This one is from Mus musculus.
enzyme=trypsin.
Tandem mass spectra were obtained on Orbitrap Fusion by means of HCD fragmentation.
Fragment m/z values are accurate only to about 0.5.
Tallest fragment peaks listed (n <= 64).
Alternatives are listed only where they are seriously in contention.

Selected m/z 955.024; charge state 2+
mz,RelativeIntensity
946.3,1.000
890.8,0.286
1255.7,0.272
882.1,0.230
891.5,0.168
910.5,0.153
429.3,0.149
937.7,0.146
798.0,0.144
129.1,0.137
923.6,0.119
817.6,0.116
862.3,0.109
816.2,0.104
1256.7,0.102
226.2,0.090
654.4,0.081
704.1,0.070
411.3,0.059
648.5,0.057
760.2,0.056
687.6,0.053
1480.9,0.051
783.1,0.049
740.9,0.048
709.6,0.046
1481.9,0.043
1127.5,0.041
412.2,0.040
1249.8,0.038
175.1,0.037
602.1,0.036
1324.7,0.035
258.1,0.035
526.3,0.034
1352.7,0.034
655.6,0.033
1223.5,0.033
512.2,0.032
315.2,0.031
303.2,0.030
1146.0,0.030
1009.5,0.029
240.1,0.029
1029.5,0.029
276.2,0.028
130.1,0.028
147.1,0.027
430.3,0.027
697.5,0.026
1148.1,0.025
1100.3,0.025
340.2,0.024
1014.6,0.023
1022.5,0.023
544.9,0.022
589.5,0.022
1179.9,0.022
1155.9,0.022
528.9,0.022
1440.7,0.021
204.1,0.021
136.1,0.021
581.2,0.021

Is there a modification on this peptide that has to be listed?
Nope.

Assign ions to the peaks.
129.1 [y_1-H2O]; 147.1 [y_1]; 258.1 [y_2-H2O]; 276.2 [y_2]; 315.2 [b_3]; 411.3 [b_4-H2O]; 429.3 [b_4]; 430.3 [b_4 isotope]; 526.3 [b_5]; 654.4 [b_6]; 655.6 [b_6 isotope]; 798.0 [y_13^2+]; 817.6 [b_14^2+]; 862.3 [y_14^2+]; 890.8 [y_15^2+]; 946.3 [prec-H2O^2+]; 1009.5 [b_9]; 1029.5 [y_8]; 1255.7 [y_10]; 1256.7 [y_10 isotope]; 1480.9 [y_12]; 1481.9 [y_12 isotope]

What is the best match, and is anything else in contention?
EGKNPKPEELREIIEK 99%

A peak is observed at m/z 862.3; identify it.
The ion observed at m/z 862.3 is y_14^2+. It represents the last 14 residues (KNPKPEELREIIEK), charge 2+.

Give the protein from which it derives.
Protein PALS1 (Pals1, Q9JLB2), residues 612 to 627.

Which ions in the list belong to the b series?
b3, b4, b5, b6, b9 and b14.